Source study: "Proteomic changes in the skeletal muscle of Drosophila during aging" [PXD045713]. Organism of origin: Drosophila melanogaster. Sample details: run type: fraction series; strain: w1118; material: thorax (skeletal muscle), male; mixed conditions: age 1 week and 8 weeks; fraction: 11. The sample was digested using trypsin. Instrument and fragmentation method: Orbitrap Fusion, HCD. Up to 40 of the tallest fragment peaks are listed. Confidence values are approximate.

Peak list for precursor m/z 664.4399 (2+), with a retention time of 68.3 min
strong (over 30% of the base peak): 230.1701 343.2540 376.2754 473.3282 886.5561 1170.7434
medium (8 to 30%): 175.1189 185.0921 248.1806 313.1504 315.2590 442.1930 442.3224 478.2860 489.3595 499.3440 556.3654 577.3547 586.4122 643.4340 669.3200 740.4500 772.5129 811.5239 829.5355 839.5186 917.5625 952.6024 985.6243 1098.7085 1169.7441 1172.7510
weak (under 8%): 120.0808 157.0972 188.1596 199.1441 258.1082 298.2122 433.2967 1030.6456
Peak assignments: 376.2754 y1 +K[TMT6plex] | 489.3595 y2 +I | 772.5129 y5 +PSV | 829.5355 y6 +G | 886.5561 y7 +G | 985.6243 y8 +V | 343.2540 b1 +[TMT6plex]-L | 442.3224 b2 +V | 499.3440 b3 +G | 556.3654 b4 +G | 740.4500 b6 +PS | 839.5186 b7 +V | 952.6024 b8 +I | 811.5239 y6-H2O | 315.2590 a1 | 157.0972 int VG | 185.0921 int PS | 230.1701 tag ion
Rank 1: [TMT6plex]-LVGGPSVIK[TMT6plex]
Estimated probability: 99%
Modifications: a TMT 6/10/11-plex tag on the N-terminus and a TMT 6/10/11-plex tag on K9; Bond coverage: 7 of 8; Source protein: UDP-glucuronic acid decarboxylase 1 (Uxs, Q9VSE8); Organism: Drosophila melanogaster; Measured neutral mass: 1326.865 Da; Residues the ladder does not order: P5-S6